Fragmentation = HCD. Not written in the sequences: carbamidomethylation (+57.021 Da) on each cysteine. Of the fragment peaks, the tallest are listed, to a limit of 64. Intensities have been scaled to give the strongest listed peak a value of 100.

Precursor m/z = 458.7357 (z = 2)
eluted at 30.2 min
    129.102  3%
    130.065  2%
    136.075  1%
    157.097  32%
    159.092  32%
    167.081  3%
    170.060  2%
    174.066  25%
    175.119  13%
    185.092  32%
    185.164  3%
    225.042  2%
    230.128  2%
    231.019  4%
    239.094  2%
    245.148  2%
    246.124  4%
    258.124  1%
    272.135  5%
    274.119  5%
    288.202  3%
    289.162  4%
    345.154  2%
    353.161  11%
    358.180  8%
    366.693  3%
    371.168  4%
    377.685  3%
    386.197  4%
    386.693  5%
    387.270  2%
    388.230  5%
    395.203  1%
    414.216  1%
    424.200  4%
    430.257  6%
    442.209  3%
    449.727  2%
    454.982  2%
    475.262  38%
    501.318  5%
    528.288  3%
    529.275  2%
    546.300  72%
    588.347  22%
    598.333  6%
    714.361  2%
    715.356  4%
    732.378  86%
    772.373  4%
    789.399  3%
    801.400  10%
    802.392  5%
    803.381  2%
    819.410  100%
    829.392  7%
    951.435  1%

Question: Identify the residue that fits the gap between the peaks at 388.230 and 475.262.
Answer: It works out to 87.032, which fits serine (S) (residue mass 87.032).

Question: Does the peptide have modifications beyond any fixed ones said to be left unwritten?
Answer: No, nothing to report.

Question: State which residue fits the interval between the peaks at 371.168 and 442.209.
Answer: The match is alanine (A): gap 71.041, residue mass 71.037.

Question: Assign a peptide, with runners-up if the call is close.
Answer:
#1 PSWASVNR 99%

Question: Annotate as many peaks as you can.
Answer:
157.097 a2+
159.092 imm(W)
167.081 b2-H2O+
175.119 y1+
185.092 b2+
230.128 internal-WA-CO
246.124 internal-SW-CO
258.124 internal-WA
272.135 y2-NH3+
274.119 internal-SW
289.162 y2+
345.154 internal-SWA
353.161 b3-H2O+
358.180 y6-NH3++
366.693 y6++
371.168 b3+
388.230 y3+
414.216 a4+
424.200 b4-H2O+
442.209 b4+
449.727 precursor-H2O++
475.262 y4+
528.288 y5-H2O+
529.275 y5-NH3+
546.300 y5+
715.356 y6-NH3+
732.378 y6+
801.400 y7-H2O+
802.392 y7-NH3+
819.410 y7+

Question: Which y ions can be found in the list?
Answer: y1, y2, y3, y4, y5, y6 and y7.

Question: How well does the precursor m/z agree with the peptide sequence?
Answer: m/z (calc) = 458.7354; error = +0.6 ppm.

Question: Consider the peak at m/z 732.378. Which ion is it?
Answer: mz=732.378; ion=y6+; description=the last 6 residues (WASVNR), charge 1+